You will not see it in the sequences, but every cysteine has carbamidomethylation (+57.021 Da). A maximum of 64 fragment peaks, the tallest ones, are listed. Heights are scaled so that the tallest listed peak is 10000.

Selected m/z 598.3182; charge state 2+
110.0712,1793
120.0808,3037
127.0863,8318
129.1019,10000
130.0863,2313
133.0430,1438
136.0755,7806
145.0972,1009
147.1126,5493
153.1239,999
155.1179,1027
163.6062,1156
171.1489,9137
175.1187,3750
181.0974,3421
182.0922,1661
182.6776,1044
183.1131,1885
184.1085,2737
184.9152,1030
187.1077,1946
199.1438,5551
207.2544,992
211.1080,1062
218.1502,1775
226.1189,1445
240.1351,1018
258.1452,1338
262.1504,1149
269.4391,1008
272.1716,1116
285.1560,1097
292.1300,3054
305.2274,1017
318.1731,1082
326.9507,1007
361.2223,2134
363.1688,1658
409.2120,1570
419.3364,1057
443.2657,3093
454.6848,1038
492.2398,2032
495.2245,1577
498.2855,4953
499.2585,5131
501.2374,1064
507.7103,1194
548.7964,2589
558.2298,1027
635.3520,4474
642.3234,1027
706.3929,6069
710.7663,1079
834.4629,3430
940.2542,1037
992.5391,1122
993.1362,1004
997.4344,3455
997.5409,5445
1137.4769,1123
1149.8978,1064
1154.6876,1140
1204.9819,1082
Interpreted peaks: y1 +R (175.12); y2 +S (262.15); y3 +V (361.22); y4 +H (498.29); y5 +H (635.35); y5++ (318.17); y8++ +YQA (499.26); y9++ +V (548.80); b2 +VV (199.14); b7-H2O++ (409.21); a2 (171.15); internal YQA (363.17); imm(H) (110.07); imm(Y) (136.08)
Candidate: VVYQAHHVSR - near certain
PTMs: none
Elemental formula: C53H82N18O14
Measured neutral mass: 1194.622 Da
Residues whose order the peaks leave open: Y3-A5

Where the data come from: The origin of the sample is Homo sapiens. Recorded for this sample: clinical group: histologically normal; time: adult; material: adrenal gland; extract: SDS-PAGE gel protein fractionation; method: gel fractionation, LTQ Orbitrap Elite; fraction: 12. These are HCD spectra.